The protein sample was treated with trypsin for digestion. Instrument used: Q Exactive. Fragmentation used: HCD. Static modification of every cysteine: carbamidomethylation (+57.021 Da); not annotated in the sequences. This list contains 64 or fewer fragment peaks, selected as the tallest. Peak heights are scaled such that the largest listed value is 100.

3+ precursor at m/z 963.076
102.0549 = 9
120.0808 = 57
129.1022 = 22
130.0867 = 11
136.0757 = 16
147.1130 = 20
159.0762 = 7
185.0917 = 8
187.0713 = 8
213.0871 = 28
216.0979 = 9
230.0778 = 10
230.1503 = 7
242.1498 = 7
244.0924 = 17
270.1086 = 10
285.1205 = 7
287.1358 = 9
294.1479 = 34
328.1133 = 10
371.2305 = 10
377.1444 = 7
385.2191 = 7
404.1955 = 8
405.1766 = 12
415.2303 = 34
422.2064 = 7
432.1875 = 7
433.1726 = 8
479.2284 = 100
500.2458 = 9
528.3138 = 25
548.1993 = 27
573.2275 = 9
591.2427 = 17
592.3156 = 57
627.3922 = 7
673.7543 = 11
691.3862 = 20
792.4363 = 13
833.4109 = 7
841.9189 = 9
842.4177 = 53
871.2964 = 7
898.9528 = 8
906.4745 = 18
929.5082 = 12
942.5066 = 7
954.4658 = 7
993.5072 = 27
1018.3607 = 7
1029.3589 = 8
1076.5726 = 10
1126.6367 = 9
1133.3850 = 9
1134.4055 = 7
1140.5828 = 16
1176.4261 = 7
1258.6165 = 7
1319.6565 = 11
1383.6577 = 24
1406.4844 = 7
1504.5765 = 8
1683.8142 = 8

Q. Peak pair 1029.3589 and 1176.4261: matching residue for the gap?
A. The gap amounts to 147.0672; the matching residue is phenylalanine (F) at residue mass 147.0684.

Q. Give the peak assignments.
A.
m/z 147.1130: y1 +K
m/z 294.1479: y2 +M(+15.99)
m/z 422.2064: y3 +Q
m/z 479.2284: y4 +G
m/z 592.3156: y5 +I
m/z 691.3862: y6 +V
m/z 792.4363: y7 +T
m/z 906.4745: y8 +N
m/z 993.5072: y9 +S
m/z 1140.5828: y10 +F
m/z 1383.6577: y13 +GGE
m/z 159.0762: b2 +AS
m/z 591.2427: b6
m/z 1029.3589: b9 +DCY
m/z 1176.4261: b10 +F
m/z 1504.5765: b13 +DNV
m/z 129.1022: y1-H2O
m/z 130.0867: y1-NH3
m/z 230.1503: y2-CH4SO
m/z 404.1955: y3-H2O
m/z 405.1766: y3-NH3
m/z 415.2303: y4-CH4SO
m/z 528.3138: y5-CH4SO
m/z 929.5082: y9-CH4SO
m/z 1076.5726: y10-CH4SO
m/z 1319.6565: y13-CH4SO
m/z 573.2275: b6-H2O
m/z 185.0917: internal SP
m/z 187.0713: internal GE
m/z 213.0871: internal PD
m/z 216.0979: internal NT
m/z 230.0778: internal DN
m/z 244.0924: internal GGE
m/z 270.1086: internal PDG
m/z 371.2305: internal TVIG
m/z 377.1444: internal FDN
m/z 433.1726: internal PDGY
m/z 548.1993: internal PDGYD
m/z 102.0549: E immonium
m/z 120.0808: F immonium
m/z 136.0757: Y immonium

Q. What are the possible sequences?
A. ASPDGYDCYFDNVGGEFSNTVIGQM(+15.99)K (confident, 99%)

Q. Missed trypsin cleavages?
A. No missed sites.